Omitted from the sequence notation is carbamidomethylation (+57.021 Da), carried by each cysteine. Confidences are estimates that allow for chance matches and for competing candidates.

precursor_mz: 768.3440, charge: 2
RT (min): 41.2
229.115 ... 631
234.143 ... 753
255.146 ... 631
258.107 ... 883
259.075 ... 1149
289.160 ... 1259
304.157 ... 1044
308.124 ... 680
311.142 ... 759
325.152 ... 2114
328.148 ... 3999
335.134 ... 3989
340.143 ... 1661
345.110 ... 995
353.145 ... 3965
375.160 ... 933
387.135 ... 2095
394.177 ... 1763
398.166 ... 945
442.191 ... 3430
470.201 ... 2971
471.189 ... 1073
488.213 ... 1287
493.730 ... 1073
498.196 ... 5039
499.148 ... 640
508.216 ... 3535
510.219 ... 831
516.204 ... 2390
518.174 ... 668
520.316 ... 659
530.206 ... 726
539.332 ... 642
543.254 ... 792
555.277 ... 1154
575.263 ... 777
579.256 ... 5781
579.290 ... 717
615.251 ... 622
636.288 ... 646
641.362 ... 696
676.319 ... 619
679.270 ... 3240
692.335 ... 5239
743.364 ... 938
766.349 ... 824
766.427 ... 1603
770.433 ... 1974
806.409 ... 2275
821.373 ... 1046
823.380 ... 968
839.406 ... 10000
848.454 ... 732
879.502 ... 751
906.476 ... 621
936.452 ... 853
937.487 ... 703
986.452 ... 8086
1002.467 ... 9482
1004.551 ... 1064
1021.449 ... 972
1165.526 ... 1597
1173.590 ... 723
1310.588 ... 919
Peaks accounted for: 234.143 = y2 +SK, 394.177 = y3 +C, 508.216 = y4 +N, 579.256 = y5 +A, 692.335 = y6 +L, 839.406 = y7 +F, 1002.467 = y8 +Y, 1165.526 = y9 +Y, 353.145 = b4-H2O, 516.204 = b5-H2O, 679.270 = b6-H2O, 308.124 = internal GSY, 471.189 = internal GSYY
What it could be:
1. EPGSYYFLANCSK (0.99)
Mods: only the fixed ones
Molecular formula: C69H98N16O22S
Monoisotopic mass: 1534.6762 Da
Share of listed intensity explained: 41%
Cleavages seen: 8 of 12
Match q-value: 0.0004
Measured neutral mass: 1534.673 Da
Residues whose order the peaks leave open: E1-S4, S12-K13

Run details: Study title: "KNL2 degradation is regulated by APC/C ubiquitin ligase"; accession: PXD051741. Organism of origin: Arabidopsis thaliana. The sample: extract: IgG bead affinity purification, in-gel tryptic digest. The digest was prepared with trypsin. The measurements were made on maXis.